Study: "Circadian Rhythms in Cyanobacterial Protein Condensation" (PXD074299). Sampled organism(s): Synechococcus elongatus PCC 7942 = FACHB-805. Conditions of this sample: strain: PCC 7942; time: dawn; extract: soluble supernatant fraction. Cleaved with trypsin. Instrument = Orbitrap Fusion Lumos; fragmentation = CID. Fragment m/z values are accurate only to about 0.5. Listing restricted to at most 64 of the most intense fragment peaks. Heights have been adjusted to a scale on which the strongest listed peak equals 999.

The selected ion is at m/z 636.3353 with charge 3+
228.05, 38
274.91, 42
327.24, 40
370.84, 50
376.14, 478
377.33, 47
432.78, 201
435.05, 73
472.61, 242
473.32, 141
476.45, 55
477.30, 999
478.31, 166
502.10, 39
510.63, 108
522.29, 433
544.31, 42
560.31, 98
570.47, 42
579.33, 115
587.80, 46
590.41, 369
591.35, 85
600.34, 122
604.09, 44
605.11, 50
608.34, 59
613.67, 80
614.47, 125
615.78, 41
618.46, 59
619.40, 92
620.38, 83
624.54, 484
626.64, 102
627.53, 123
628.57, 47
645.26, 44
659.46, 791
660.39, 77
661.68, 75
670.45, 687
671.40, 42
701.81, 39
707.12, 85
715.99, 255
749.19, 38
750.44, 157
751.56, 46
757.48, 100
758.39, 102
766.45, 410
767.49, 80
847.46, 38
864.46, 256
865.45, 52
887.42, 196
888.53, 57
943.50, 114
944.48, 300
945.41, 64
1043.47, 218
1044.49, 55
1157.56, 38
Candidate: [+229.1629]-DTNPTEGVNC[+57.0215]ITK[+229.1629]
Estimated probability: 0.99
Theoretical neutral mass: 1905.9872 Da
Mass error: -1.6 ppm
Matched intensity: 67%
Order not fixed by the main ion series: D1-N3, P4-T5
Assigned peaks: 376.14 is y1; 377.33 is y1 13C; 432.78 is y5^2; 472.61 is b7^2; 477.30 is y2; 478.31 is y2 13C; 510.63 is y7^2; 522.29 is b8^2; 560.31 is b3; 570.47 is b9-H2O^2; 579.33 is b9^2; 590.41 is y3; 591.35 is y3 13C; 659.46 is b10^2; 707.12 is b11-H2O^2; 715.99 is b11^2; 750.44 is y4; 751.56 is y4 13C; 757.48 is b12-H2O^2; 758.39 is b5; 766.45 is b12^2; 847.46 is y5-NH3; 864.46 is y5; 865.45 is y5 13C; 887.42 is b6; 888.53 is b6 13C; 944.48 is b7; 945.41 is b7 13C; 1043.47 is b8; 1044.49 is b8 13C; 1157.56 is b9